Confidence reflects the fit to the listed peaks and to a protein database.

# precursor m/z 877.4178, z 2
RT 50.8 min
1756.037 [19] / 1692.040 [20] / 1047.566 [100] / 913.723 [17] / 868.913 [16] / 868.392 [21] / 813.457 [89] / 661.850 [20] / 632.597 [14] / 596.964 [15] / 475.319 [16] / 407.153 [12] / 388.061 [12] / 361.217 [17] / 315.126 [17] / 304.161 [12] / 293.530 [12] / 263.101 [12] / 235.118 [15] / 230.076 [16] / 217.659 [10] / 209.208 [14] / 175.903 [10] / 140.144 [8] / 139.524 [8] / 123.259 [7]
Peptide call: DNSDFGAPHPQVQSVR
ID confidence: probable
Elemental formula: C74H112N24O26; Theoretical neutral mass: 1752.8180 Da; Precursor mass error: +1.8 ppm; Explained intensity: 53%; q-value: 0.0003; Protein match: Beta-crystallin B2 (Crybb2, P62696); Species: Mus musculus; Measured neutral mass: 1752.821 Da; Stretches of unproven order: D1-N2, S3-D4, F5-A7, P8-H9, P10-Q13, S14-R16
Fragment ions:
1756.037 [19] [unassigned] / 1692.040 [20] [unassigned] / 1047.566 [100] [y9] / 913.723 [17] [unassigned] / 868.913 [16] [unassigned] / 868.392 [21] [unassigned] / 813.457 [89] [y7] / 661.850 [20] [y12^2] / 632.597 [14] [unassigned] / 596.964 [15] [unassigned] / 475.319 [16] [unassigned] / 407.153 [12] [internal-SDFG] / 388.061 [12] [unassigned] / 361.217 [17] [y3] / 315.126 [17] [unassigned] / 304.161 [12] [unassigned] / 293.530 [12] [unassigned] / 263.101 [12] [internal-DF] / 235.118 [15] [internal-PH] / 230.076 [16] [b2] / 217.659 [10] [unassigned] / 209.208 [14] [unassigned] / 175.903 [10] [unassigned] / 140.144 [8] [unassigned] / 139.524 [8] [unassigned] / 123.259 [7] [unassigned]

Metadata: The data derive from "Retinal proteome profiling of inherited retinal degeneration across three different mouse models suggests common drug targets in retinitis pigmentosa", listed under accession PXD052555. The sample derives from Mus musculus. Recorded for this sample: material: retina; genotype: wild type; health: healthy; time: postnatal day 38; setting: dark rearing to postnatal day 28, then cyclic light rearing for 9 days; sex: male. The proteins underwent trypsin digestion. Instrument and fragmentation method: Q Exactive, HCD.